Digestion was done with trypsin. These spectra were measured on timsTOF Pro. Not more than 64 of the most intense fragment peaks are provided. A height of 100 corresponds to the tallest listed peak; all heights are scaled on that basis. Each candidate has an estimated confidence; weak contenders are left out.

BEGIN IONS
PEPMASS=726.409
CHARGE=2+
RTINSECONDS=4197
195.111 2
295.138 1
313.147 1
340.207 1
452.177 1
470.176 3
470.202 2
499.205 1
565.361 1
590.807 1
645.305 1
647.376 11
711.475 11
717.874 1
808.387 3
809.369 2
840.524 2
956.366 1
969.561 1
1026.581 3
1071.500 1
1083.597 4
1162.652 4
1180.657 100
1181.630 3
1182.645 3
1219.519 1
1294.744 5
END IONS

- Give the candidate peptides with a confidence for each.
  SALPGGEEPLQILK (near certain)

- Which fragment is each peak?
  y11+ 1180.66
y12++ 647.38
y6+ 711.48
y11-H2O+ 1162.65
y10+ 1083.60
y9+ 1026.58
y7+ 840.52
y8+ 969.56